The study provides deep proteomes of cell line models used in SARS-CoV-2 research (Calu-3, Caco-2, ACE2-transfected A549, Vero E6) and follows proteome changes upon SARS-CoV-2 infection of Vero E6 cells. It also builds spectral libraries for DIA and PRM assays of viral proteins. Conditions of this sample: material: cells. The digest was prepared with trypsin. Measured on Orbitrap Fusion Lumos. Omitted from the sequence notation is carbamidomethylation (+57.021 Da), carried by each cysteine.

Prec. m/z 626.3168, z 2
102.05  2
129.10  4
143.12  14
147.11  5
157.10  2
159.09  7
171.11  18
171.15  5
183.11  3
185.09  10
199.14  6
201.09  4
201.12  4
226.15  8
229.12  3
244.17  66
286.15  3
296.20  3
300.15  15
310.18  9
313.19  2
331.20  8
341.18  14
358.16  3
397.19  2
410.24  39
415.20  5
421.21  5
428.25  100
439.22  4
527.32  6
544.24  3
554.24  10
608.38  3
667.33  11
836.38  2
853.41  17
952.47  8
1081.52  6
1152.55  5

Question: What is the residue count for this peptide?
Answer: Number of residues: 10.

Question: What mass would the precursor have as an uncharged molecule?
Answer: 1250.619 Da; that is (m/z − 1.00728) times 2.

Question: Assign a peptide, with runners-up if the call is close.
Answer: VAEVWLDEYK
Confidence in the match: high

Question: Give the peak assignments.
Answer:
102.05  immonium E
129.10  y1-H2O
143.12  a2
147.11  y1
159.09  immonium W
171.11  b2
300.15  b3
310.18  y2
358.16  int. LDE
397.19  int. EVW-H2O
415.20  int. EVW
421.21  y3-H2O
439.22  y3
544.24  int. WLDE
554.24  y4
667.33  y5
836.38  y6-NH3
853.41  y6
952.47  y7
1081.52  y8
1152.55  y9

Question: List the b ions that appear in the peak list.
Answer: b2 and b3.

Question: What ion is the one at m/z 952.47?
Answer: What appears at m/z 952.47 is y7, namely the last 7 residues (VWLDEYK), charge 1+.

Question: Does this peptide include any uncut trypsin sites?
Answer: None.

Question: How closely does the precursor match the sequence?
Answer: Computed m/z 626.3164, giving +0.6 ppm error.